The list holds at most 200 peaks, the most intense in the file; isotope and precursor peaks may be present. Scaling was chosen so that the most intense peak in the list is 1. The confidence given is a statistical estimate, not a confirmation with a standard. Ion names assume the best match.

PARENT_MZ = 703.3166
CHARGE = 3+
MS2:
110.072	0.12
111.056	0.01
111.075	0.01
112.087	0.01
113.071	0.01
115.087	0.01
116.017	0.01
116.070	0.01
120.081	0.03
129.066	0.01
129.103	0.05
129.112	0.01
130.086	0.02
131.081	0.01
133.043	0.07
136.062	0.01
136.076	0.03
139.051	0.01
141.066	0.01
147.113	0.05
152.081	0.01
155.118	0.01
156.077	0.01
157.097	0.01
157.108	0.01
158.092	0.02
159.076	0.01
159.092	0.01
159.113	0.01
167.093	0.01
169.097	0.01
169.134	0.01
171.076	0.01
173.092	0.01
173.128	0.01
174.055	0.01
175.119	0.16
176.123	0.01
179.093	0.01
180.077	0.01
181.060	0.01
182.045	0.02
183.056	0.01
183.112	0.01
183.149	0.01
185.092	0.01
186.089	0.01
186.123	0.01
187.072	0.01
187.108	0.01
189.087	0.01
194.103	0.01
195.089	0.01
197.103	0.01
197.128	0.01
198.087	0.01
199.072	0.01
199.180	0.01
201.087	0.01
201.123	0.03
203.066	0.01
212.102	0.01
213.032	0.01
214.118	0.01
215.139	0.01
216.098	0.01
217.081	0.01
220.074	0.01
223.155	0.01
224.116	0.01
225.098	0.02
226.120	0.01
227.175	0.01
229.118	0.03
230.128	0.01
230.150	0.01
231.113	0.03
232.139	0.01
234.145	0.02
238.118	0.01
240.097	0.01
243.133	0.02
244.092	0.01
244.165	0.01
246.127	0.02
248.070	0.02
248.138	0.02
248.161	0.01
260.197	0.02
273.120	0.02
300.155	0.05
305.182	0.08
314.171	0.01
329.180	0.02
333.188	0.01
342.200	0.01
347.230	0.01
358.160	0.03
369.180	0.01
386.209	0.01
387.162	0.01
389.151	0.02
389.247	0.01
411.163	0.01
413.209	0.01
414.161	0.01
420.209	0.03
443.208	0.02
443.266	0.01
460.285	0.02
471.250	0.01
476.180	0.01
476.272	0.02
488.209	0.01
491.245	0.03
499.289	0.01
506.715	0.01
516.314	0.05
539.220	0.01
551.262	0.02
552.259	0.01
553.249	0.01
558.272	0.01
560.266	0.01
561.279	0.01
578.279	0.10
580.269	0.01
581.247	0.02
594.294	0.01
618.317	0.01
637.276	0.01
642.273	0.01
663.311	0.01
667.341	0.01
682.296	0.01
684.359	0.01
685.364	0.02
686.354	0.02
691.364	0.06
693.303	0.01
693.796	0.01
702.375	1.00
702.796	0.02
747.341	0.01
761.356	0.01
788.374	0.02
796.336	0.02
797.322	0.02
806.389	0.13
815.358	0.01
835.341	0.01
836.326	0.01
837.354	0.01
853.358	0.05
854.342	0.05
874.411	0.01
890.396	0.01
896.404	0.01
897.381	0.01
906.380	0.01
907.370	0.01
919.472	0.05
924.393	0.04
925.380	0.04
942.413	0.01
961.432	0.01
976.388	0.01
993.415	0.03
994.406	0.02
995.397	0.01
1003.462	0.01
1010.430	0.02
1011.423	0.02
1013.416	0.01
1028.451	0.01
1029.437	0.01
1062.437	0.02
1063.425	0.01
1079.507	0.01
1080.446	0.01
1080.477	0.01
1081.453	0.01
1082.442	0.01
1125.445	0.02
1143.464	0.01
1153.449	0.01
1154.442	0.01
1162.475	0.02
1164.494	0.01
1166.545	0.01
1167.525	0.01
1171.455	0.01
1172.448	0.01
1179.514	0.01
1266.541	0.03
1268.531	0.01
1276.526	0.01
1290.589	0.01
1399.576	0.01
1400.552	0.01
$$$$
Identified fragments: 110.072 [imm(H)], 111.075 [imm(H) iso1], 116.070 [y2-NH3(2+)], 120.081 [imm(F)], 129.066 [GA internal], 129.103 [y1-H2O], 130.086 [y1-NH3], 131.081 [AS-CO internal], 133.043 [imm(C(cam))], 141.066 [AS-H2O internal], 147.113 [y1], 158.092 [QG-CO internal], 159.076 [AS internal], 167.093 [GH-CO internal], 173.128 [IS-CO internal], 183.112 [IS-H2O internal], 186.089 [QG internal], 187.072 [AD internal], 189.087 [TD-CO internal], 195.089 [GH internal], 198.087 [GAS-H2O internal], 199.072 [TD-H2O internal], 201.123 [IS internal], 216.098 [GAS internal], 217.081 [TD internal], 220.074 [SC(cam)-CO internal], 229.118 [ID internal], 230.150 [y2-H2O], 244.092 [DGA internal], 246.127 [y5(2+)], 248.070 [SC(cam) internal], 248.138 [a2], 248.161 [y2], 305.182 [y3], 342.200 [IDI internal], 387.162 [b3-NH3], 389.151 [C(cam)ID internal], 411.163 [GHTD internal], 420.209 [y4], 443.208 [b4-H2O], 476.180 [SC(cam)ID internal], 491.245 [y5], 506.715 [b10-NH3(2+)], 560.266 [y6-H2O], 578.279 [y6], 580.269 [b5-H2O], 581.247 [b5-NH3], 682.296 [b6-NH3], 691.364 [y7], 788.374 [y8-H2O], 796.336 [b7-H2O], 797.322 [b7-NH3], 806.389 [y8], 815.358 [y16-H2O(2+)], 853.358 [b8-H2O], 854.342 [b8-NH3], 919.472 [y9], 924.393 [b9-H2O], 925.380 [b9-NH3], 942.413 [b9], 1011.423 [b10-H2O], 1029.437 [b10], 1079.507 [y10], 1166.545 [y11], 1171.455 [b11-H2O], 1172.448 [b11-NH3], 1399.576 [b13-H2O], 1400.552 [b13-NH3]
Top candidate: QFQGHTDGASC(cam)IDISADGTK - 99%
Mods: carbamidomethylation on C11; Bond coverage: 11 of 19; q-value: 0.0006; Observed mass: 2106.928 Da; Residues the ladder does not order: Q1-A9

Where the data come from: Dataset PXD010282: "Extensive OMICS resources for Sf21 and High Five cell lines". Organisms in this study: Spodoptera frugiperda and Trichoplusia ni. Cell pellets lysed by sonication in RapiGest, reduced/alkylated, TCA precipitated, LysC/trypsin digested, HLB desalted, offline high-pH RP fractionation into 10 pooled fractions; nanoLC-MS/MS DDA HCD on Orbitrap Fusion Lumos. Conditions of this sample: strain: Sf21; material: cells; extract: tryptic peptides, high pH reversed-phase prefractionated; method: MaxQuant Andromeda peak list, HCD FTMS. The digestion used trypsin. Fragment m/z values are singly charged equivalents where a charge could be assigned, and as recorded otherwise.